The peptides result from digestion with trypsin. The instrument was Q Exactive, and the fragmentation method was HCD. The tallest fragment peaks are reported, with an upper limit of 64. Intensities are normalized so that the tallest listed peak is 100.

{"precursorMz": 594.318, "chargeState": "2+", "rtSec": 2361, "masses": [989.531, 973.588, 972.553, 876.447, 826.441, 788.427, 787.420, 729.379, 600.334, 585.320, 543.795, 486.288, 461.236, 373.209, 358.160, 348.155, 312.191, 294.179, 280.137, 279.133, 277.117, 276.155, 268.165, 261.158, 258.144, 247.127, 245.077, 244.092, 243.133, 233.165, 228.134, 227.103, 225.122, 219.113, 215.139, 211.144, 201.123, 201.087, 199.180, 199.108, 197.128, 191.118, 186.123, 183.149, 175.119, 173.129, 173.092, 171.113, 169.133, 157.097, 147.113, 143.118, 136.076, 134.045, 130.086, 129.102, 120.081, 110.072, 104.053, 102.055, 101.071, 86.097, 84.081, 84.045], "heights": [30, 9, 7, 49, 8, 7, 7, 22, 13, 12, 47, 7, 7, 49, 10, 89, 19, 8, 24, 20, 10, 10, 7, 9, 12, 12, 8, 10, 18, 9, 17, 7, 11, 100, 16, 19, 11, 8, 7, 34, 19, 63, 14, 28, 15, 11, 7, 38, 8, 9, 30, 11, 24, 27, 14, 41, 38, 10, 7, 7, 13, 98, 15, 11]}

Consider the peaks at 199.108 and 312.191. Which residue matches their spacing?
Here the gap is 113.083, a match for leucine or isoleucine (L/I) with its residue mass of 113.084.

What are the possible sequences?
TPLFENLPEK
Certainty: very high, 99%

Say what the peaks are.
84.045,immonium E-H2O
84.081,immonium K-NH3
86.097,immonium L/I
102.055,immonium E
120.081,immonium F
129.102,y1-H2O
130.086,y1-NH3
147.113,y1
171.113,a2
199.108,b2
258.144,y2-H2O
276.155,y2
294.179,b3-H2O
312.191,b3
373.209,y3
486.288,y4
543.795,y9^2
585.320,precursor-H2O^2
600.334,y5
729.379,y6
876.447,y7
989.531,y8

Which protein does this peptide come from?
3-hydroxyacyl-CoA dehydrogenase type-2 (PSYICH_LOCUS13078, A0A9P0D7C0), residues 249 to 258.

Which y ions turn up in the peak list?
y1, y2, y3, y4, y5, y6, y7, y8 and y9.

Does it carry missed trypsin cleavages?
None.